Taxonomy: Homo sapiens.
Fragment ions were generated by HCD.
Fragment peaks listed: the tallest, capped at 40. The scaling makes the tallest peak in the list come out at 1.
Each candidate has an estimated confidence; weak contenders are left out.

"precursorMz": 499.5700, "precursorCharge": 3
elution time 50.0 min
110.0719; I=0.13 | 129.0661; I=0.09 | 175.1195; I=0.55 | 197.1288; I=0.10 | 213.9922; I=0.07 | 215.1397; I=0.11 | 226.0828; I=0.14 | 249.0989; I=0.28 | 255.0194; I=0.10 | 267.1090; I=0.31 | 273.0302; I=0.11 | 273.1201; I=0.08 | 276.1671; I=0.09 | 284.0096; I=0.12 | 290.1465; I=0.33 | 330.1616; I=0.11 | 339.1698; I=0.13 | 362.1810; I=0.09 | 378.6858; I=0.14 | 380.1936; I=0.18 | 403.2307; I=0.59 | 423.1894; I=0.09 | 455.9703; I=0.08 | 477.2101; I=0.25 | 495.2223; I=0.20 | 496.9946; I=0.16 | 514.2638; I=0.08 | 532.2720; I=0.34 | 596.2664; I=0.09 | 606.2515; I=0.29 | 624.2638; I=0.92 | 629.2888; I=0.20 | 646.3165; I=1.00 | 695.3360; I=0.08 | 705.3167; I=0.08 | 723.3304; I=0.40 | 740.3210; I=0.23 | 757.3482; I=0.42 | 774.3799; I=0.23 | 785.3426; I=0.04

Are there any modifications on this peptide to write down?
None to report.

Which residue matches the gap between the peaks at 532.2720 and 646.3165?
The residue mass of asparagine (N) is 114.0429, which matches the gap of 114.0445.

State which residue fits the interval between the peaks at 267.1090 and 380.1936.
With a residue mass of 113.0841, leucine or isoleucine (L/I) matches the gap of 113.0846.

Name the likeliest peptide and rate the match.
EHIDEVQNEIDR (0.99)

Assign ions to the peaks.
110.0719 Imm-H, 175.1195 y(1), 249.0989 b(2)-H2O, 267.1090 b(2), 273.1201 y(2)-NH3, 290.1465 y(2), 362.1810 b(3)-H2O, 378.6858 y(6)-H2O++, 380.1936 b(3), 403.2307 y(3), 477.2101 b(4)-H2O, 495.2223 b(4), 514.2638 y(4)-H2O, 532.2720 y(4), 596.2664 a(5), 606.2515 b(5)-H2O, 624.2638 b(5), 629.2888 y(5)-NH3, 646.3165 y(5), 695.3360 a(6), 705.3167 b(6)-H2O, 723.3304 b(6), 757.3482 y(6)-NH3, 774.3799 y(6)

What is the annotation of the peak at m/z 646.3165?
mz=646.3165; ion=y(5); description=the last 5 residues (NEIDR), charge 1+